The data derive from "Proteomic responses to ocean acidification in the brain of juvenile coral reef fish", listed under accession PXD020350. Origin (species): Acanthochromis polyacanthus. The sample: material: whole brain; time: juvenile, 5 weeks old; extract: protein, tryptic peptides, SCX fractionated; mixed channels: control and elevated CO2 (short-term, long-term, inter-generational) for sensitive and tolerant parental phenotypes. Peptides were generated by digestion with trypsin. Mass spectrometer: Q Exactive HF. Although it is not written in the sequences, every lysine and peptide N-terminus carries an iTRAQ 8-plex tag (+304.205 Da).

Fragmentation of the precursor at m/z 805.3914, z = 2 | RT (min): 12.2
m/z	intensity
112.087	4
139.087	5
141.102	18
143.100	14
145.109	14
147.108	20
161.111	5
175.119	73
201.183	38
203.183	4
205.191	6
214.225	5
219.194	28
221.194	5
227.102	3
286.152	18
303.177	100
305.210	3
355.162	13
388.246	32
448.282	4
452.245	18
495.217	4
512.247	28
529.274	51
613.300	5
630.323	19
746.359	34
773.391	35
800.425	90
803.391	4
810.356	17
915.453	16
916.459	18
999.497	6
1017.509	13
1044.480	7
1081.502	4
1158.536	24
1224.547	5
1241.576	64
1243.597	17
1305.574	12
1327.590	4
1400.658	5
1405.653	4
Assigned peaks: imm(R-17) = 112.087, y1 = 175.119, internal-PE = 227.102, y2-17 = 286.152, y2 = 303.177, cleaved tag = 305.210, internal-PEQ = 355.162, b1 = 452.245, y4-17 = 512.247, y4 = 529.274, y5-17 = 613.300, y5 = 630.323, b4-64 = 746.359, precursor-64^2 = 773.391, y7 = 800.425, b4 = 810.356, y8 = 915.453, b7-64 = 1017.509, y9 = 1044.480, b7 = 1081.502, y10 = 1158.536
Suggested sequence: M[+15.9949]NEDGLTPEQR 99%
Modified residues: oxidation on M1
Chemical formula: C58[13C]7H108N19[15N]O25S
Calculated monoisotopic mass: 1608.7720 Da
Share of listed intensity explained: 62%
Cleavages seen: 8 of 10
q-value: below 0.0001
Neutral mass: 1608.768 Da